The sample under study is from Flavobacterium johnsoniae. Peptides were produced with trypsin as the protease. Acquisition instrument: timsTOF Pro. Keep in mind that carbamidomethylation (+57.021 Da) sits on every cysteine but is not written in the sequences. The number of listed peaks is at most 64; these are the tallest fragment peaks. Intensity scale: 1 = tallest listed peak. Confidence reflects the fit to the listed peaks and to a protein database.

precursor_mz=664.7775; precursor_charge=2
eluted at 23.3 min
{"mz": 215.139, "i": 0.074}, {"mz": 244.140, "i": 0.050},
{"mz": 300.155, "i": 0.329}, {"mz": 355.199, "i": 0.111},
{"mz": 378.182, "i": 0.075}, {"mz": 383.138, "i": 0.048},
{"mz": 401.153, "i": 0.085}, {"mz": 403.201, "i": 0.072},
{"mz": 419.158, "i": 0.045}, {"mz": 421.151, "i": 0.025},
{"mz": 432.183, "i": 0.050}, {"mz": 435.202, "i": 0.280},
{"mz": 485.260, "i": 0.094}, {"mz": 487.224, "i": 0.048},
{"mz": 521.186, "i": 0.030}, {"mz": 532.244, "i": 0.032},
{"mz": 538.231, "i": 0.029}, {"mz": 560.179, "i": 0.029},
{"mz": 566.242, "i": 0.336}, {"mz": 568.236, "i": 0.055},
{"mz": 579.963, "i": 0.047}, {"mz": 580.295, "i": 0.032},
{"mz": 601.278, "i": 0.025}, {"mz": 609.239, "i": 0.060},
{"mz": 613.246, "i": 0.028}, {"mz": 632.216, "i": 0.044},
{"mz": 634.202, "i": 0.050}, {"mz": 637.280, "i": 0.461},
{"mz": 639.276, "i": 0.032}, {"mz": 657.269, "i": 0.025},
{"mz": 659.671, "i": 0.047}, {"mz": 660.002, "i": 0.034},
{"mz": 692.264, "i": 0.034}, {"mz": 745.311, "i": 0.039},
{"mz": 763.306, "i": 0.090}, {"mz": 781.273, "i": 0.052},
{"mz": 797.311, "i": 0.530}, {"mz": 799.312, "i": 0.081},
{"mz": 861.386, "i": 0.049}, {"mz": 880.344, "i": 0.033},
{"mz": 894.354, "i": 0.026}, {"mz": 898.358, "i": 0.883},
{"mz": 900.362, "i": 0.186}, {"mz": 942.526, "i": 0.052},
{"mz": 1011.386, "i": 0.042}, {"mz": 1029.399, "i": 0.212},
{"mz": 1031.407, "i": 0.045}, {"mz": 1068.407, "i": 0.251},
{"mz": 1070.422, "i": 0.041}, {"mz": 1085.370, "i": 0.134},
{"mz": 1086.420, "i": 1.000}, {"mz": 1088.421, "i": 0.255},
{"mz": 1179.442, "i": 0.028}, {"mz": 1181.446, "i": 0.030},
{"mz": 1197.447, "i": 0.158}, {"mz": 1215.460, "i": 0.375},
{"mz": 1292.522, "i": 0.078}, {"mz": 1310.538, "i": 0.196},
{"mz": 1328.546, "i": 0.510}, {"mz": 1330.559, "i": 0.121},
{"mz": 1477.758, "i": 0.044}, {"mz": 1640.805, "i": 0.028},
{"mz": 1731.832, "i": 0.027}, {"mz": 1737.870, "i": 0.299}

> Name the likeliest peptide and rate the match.
#1 IEGMTCAMGCAK (secure)

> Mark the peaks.
378.182 is y3 | 435.202 is y4 | 566.242 is y5 | 637.280 is y6 | 797.311 is y7 | 898.358 is y8 | 1029.399 is y9 | 1086.420 is y10 | 1215.460 is y11 | 300.155 is b3 | 532.244 is b5 | 763.306 is b7 | 894.354 is b8 | 880.344 is y8-H2O | 1011.386 is y9-H2O | 1068.407 is y10-H2O | 1197.447 is y11-H2O | 215.139 is a2 | 1328.546 is prec | 419.158 is EGMT internal
Looks chimeric with: EKPYFEASTGADKPVEVK [z=3] - 355.199 is b3 | 942.526 is y9 | 1477.758 is y14 | 1737.870 is y16